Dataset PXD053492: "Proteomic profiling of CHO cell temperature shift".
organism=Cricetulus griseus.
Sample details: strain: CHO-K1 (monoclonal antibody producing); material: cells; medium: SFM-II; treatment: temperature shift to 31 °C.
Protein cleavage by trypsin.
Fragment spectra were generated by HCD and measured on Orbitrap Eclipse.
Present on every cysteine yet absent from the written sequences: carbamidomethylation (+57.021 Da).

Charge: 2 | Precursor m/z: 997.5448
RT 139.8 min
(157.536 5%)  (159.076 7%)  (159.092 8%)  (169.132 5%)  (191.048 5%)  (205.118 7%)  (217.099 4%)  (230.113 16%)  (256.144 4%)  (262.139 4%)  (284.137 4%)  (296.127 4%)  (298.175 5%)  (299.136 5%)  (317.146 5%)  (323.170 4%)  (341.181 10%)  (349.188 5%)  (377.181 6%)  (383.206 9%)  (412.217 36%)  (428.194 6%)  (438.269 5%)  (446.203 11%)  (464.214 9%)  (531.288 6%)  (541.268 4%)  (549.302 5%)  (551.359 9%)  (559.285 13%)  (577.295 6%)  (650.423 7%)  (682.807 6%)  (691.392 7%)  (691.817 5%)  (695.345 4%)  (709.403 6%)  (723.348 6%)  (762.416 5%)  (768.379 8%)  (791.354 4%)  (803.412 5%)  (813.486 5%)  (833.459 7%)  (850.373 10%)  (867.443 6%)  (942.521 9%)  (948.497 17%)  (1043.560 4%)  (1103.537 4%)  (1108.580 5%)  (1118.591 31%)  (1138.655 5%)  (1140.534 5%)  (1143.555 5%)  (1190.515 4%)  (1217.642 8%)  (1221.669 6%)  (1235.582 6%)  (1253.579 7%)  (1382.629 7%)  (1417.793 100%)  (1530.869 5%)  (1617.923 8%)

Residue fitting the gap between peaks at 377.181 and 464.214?
The observed gap, 87.033, agrees with the residue mass of serine (S), 87.032.

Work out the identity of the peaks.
{"y12": 1417.793, "b3": 230.113, "b6-H2O": 559.285, "b5-H2O": 446.203, "b5": 464.214, "y6": 768.379, "y14": 1617.923, "int PVIQIV": 650.423, "b2": 159.076, "b4": 377.181, "b6": 577.295, "y10": 1221.669, "y12(2+)": 709.403, "y7": 867.443, "y9": 1108.580, "y13": 1530.869, "int SIP": 298.175, "a4": 349.188, "int PVIQ": 438.269, "a6": 549.302, "y2": 262.139}

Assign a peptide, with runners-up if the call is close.
TGAFSIPVIQIVYETLKD
P(correct): 0.99

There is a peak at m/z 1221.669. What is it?
Identity of m/z 1221.669: y10 - the last 10 residues (IQIVYETLKD), charge 1+.

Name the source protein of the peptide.
ATP-dependent RNA helicase (Ddx1, A0A8C2M6G7), residues 53 to 70.